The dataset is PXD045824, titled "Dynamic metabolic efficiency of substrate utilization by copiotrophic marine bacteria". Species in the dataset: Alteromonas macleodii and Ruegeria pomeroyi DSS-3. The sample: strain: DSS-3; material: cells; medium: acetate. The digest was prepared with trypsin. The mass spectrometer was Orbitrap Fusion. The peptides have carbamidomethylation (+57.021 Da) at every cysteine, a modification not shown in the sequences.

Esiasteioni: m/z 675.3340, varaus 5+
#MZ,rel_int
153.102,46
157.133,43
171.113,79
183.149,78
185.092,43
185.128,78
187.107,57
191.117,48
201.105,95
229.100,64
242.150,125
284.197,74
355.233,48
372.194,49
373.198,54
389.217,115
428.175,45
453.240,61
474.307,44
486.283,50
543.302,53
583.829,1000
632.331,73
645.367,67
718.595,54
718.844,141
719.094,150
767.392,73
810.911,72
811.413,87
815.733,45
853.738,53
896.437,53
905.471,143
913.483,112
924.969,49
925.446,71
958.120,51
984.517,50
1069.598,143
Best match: IGIAFPSQDAEGAHMNLSGGGVAAHAPNRDNAVK
Posterior probability: 0.90
Modifications: none
Elemental formula: C143H226N46O47S
Mass error: -2.8 ppm
Matched intensity: 31%
Backbone bonds with an ion: 11 of 33
Species: Ruegeria pomeroyi
Precursor neutral mass: 3371.634 Da
Explained peaks:
913.483,y8
984.517,y9
632.331,y12^2
767.392,y16^2
810.911,y17^2
853.738,y26^3
896.437,y27^3
925.446,y28^3
171.113,b2
284.197,b3
355.233,b4
153.102,b2-18
242.150,internal-GIA
389.217,internal-GIAF
428.175,internal-PSQD
811.413,y17^2 13C